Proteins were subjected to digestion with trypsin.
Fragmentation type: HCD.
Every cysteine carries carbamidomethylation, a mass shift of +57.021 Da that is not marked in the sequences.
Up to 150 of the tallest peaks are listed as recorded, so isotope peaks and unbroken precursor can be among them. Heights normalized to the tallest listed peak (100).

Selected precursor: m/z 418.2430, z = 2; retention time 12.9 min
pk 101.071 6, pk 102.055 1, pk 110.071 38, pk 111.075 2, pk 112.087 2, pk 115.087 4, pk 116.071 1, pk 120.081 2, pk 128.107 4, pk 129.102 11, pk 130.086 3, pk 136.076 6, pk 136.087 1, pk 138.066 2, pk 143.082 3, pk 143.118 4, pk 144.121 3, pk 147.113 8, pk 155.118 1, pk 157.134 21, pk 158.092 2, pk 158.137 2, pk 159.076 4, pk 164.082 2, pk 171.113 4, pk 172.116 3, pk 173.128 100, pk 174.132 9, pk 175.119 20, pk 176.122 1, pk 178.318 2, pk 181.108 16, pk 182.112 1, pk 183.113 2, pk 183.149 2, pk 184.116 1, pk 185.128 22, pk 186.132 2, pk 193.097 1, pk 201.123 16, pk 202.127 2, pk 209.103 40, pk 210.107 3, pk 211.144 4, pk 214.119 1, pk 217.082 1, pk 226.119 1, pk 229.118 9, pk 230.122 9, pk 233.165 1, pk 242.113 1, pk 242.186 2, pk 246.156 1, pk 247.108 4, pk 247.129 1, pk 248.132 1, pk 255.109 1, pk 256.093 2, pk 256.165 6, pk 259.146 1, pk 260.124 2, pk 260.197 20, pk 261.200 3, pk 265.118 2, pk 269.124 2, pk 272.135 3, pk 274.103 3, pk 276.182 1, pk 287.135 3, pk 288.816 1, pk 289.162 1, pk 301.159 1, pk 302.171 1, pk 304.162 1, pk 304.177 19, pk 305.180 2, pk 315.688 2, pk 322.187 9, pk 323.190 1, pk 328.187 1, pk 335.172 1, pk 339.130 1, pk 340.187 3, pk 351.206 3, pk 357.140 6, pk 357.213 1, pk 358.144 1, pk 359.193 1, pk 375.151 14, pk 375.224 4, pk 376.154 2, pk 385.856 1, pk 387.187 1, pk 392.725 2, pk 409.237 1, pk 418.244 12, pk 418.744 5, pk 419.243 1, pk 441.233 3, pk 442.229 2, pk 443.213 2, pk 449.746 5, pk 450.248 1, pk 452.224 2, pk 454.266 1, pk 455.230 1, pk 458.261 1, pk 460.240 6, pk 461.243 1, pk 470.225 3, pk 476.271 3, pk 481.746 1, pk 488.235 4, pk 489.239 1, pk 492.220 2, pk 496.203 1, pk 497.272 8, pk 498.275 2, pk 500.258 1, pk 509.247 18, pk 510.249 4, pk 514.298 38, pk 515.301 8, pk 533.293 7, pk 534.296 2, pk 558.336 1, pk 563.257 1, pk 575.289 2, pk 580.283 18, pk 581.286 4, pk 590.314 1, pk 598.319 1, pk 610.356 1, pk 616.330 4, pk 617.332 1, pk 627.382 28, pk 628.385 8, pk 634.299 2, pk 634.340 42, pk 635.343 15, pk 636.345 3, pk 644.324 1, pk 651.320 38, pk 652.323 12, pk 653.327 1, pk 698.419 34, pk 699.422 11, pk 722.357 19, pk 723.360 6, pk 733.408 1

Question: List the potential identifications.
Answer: HAIPIER (firm)

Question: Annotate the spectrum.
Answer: 175.119 y(1); 304.162 y(2); 514.298 y(4); 627.382 y(5); 698.419 y(6); 209.103 b(2); 322.187 b(3); 158.092 y(1)-17; 287.135 y(2)-17; 497.272 y(4)-17; 610.356 y(5)-17; 304.177 b(3)-18; 181.108 a(2); 409.237 precursor-18^2; 418.244 precursor^2; 340.187 internal PIE; 102.055 imm E; 110.071 imm H; 112.087 imm R-17; 111.075 imm H 13C; 176.122 y(1) 13C; 182.112 a(2) 13C; 210.107 b(2) 13C; 305.180 b(3)-18 13C; 323.190 b(3) 13C; 418.744 precursor^2 13C; 419.243 precursor^2 13C2; 498.275 y(4)-17 13C; 515.301 y(4) 13C; 628.385 y(5) 13C; 699.422 y(6) 13C
Likely interfering peptide: TVTGTDLK (2+), giving 147.113 y(1); 201.123 b(2); 260.197 y(2); 302.171 b(3); 359.193 b(4); 375.224 y(3); 460.240 b(5); 476.271 y(4); 533.293 y(5); 634.340 y(6); 733.408 y(7)